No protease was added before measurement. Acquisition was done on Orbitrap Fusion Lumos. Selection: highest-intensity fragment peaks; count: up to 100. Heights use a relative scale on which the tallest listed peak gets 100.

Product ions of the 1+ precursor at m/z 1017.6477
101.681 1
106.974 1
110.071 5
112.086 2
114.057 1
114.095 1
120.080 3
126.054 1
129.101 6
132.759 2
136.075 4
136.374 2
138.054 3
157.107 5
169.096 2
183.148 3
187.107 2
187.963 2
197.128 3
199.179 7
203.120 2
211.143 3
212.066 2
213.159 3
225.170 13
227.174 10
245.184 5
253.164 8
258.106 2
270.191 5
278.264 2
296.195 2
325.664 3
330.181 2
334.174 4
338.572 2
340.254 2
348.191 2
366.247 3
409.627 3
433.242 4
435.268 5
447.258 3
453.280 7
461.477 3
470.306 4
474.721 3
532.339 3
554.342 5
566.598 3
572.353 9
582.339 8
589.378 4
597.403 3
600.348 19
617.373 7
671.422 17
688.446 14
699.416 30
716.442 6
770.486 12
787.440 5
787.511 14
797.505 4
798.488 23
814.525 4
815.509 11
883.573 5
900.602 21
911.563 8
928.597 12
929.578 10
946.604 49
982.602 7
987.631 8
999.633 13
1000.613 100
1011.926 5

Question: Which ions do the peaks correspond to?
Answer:
immonium R-NH3: 112.086
immonium F: 120.080
internal LL-CO: 199.179
internal VL: 213.159
internal LL: 227.174
b2: 270.191
internal LSF-H2O: 330.181
internal SFV: 334.174
internal LSF: 348.191
internal SFVV: 433.242
internal LSFV: 447.258
b4-NH3: 453.280
b4: 470.306
a5: 589.378
b5-NH3: 600.348
b5: 617.373
a6: 688.446
b6-NH3: 699.416
b6: 716.442
a7: 787.511
b7-H2O: 797.505
b7-NH3: 798.488
b7: 815.509
a8: 900.602
b8-NH3: 911.563
b8: 928.597
parent-H2O: 999.633
parent-NH3: 1000.613

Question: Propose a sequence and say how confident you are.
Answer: RLLSFVVLA [high]

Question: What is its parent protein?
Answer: Translocon-associated protein subunit beta (SSR2, P43308, Homo sapiens), residues 2 to 10.